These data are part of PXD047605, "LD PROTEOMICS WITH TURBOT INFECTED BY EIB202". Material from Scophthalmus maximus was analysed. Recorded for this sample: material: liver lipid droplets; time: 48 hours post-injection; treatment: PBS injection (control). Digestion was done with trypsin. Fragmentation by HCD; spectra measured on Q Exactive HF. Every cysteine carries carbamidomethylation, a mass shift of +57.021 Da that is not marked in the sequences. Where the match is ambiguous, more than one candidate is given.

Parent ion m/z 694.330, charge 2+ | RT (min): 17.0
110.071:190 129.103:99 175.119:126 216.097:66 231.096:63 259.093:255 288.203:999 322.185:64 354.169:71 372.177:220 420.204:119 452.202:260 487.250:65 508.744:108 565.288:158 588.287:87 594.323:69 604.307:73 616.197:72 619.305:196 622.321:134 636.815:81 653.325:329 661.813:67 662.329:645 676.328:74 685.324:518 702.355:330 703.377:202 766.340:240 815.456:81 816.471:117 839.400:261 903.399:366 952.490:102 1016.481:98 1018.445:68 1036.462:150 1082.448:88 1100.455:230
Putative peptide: EELLHM(ox)SEDLR
Estimated confidence: 99%
Cleavages seen: 7 of 10
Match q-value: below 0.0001
Order not fixed by the main ion series: S7-D9
Fragment assignments: 175.12 -> y1, 288.20 -> y2, 619.31 -> y5, 766.34 -> y6, 903.40 -> y7, 452.20 -> y7²⁺, 1016.48 -> y8, 508.74 -> y8²⁺, 565.29 -> y9²⁺, 259.09 -> b2, 372.18 -> b3, 622.32 -> b5, 1100.46 -> b9, 839.40 -> y7-CH4SO, 420.20 -> y7-CH4SO²⁺, 952.49 -> y8-CH4SO, 354.17 -> b3-H2O, 604.31 -> b5-H2O, 1036.46 -> b9-CH4SO, 1082.45 -> b9-H2O, 231.10 -> a2, 594.32 -> a5, 662.33 -> parent-CH4SO²⁺, 685.32 -> parent-H2O²⁺, 110.07 -> imm. H